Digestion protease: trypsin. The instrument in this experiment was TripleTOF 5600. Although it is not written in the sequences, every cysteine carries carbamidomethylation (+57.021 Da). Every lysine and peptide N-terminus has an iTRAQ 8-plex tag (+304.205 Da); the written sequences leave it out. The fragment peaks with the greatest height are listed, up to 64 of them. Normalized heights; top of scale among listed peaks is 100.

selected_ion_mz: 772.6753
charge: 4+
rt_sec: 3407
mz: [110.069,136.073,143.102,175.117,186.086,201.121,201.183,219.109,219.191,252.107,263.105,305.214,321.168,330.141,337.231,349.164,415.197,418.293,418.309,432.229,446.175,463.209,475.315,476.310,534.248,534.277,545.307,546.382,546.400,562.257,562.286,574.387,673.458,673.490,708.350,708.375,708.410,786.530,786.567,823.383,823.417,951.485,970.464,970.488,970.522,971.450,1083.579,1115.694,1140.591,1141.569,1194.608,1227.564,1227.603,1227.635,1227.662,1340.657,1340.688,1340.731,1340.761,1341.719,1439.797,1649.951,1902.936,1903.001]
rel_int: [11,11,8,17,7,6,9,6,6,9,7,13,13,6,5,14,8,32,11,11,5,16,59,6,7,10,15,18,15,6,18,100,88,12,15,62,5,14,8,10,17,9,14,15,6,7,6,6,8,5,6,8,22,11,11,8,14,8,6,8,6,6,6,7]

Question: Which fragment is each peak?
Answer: 110.069 [imm H], 136.073 [imm Y], 175.117 [y1], 186.086 [int(GQ)], 252.107 [int(HN)], 263.105 [int(FD)], 305.214 [cleaved tag], 330.141 [int(SGGQ)], 349.164 [int(PGGH)], 415.197 [y3-NH3], 418.293 [b1], 475.315 [b2], 545.307 [y4], 546.400 [a3], 574.387 [b3], 673.458 [b4], 708.375 [y5], 786.530 [b5], 823.383 [y6], 951.485 [y17^2], 970.464 [y7], 1115.694 [b9], 1140.591 [y9], 1227.603 [y10], 1340.688 [y11], 1340.761 [b12]

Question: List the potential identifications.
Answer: IGVVLSGGQAPGGHNVISGIFDYLQER
Conf.: 99%

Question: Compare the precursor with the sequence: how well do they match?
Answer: m/z (calc) = 772.6687; error = +8.6 ppm.

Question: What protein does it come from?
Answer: Phosphofructokinase domain-containing protein (Ahy_B01g056073, A0A445AXV1), residues 99 to 125; it is shared, with other genes numbering 1.